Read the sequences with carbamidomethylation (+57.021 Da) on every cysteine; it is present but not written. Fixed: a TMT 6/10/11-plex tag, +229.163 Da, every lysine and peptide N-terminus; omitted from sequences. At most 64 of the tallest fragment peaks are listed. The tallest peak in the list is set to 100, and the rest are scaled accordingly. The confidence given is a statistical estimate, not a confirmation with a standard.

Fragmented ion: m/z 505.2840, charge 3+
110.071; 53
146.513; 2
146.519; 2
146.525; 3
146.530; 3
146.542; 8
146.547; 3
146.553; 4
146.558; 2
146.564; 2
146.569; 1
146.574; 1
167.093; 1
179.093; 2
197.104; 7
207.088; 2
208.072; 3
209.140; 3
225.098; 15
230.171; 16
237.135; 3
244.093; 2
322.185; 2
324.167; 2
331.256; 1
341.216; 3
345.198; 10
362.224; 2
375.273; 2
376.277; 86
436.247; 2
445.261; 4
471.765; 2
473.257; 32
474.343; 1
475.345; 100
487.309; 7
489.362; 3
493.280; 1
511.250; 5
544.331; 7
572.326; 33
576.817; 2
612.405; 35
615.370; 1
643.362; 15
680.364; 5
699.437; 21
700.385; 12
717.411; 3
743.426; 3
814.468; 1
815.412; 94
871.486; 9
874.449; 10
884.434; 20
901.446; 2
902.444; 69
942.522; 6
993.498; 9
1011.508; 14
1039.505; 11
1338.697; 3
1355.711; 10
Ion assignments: {"376.277": "y1", "475.345": "y2", "612.405": "y3", "699.437": "y4", "814.468": "y5", "871.486": "y6", "436.247": "y6 2+", "942.522": "y7", "471.765": "y7 2+", "345.198": "b1", "473.257": "b2", "572.326": "b3", "643.362": "b4", "700.385": "b5", "815.412": "b6", "902.444": "b7", "1039.505": "b8", "341.216": "y4-H2O 2+", "576.817": "y9-NH3 2+", "884.434": "b7-H2O", "511.250": "b8-H2O 2+", "445.261": "a2", "544.331": "a3", "615.370": "a4", "874.449": "a7", "1011.508": "a8", "197.104": "internal SH-CO", "207.088": "internal SH-H2O", "209.140": "internal HV-CO", "225.098": "internal SH", "237.135": "internal HV", "244.093": "internal AGD", "324.167": "internal SHV", "110.071": "imm(H)", "230.171": "cleaved tag"}
Sequences that fit:
1) DQVAGDSHVK	99%
Chemical formula: C59[13C]8H110N16[15N]2O21 | Error: -0.0 ppm | Share of listed intensity explained: 89% | Cleavages seen: 9 of 9 | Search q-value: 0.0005 | Species: Mus musculus | Neutral mass: 1512.830 Da

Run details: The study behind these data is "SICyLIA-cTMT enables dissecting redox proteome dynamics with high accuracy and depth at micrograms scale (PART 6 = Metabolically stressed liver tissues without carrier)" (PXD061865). Taxonomy: Mus musculus. Experimental condition: strain: C57BL/6J background; material: liver; tmt channels: wild type and ob/ob mouse livers. The digest was prepared with trypsin. What were the spectra measured on? Orbitrap Fusion Lumos. Charge deconvolution was applied to those fragments whose charge was readable.